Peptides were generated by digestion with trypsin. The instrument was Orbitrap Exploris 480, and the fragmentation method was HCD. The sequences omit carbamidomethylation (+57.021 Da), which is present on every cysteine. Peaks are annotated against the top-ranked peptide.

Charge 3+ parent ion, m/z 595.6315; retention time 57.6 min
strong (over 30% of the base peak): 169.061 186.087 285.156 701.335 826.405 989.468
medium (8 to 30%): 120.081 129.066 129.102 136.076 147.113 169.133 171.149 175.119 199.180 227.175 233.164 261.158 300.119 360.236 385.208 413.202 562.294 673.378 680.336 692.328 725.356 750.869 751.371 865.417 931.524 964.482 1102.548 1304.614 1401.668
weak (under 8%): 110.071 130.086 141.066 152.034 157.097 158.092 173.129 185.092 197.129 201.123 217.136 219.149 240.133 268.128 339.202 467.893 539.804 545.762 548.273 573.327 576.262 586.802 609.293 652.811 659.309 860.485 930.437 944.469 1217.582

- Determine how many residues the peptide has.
  Residues: 16.

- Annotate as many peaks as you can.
  136.076: immonium Y; 157.097: internal PS-CO; 158.092: a2+; 169.061: b2-NH3+; 169.133: internal VP-CO; 175.119: y1+; 185.092: internal PS; 186.087: b2+; 197.129: internal VP; 268.128: b3-NH3+; 285.156: b3+; 300.119: internal PSD; 360.236: y3+; 413.202: internal PSDL; 562.294: y5+; 576.262: internal PSDLY; 609.293: y10++; 652.811: y11++; 692.328: y12-H2O++; 701.335: y12++; 725.356: y6+; 750.869: y13++; 826.405: y7+; 989.468: y8+; 1102.548: y9+; 1217.582: y10+; 1304.614: y11+; 1401.668: y12+

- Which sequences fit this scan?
  GQVVPSDLYTYSDGKR, probability 99%
Probable second peptide in the scan: LIVNAGGEYVR/2 at m/z 595.83, with 227.175: b2+; 680.336: y6+; 751.371: y7+; 865.417: y8+; 964.482: y9+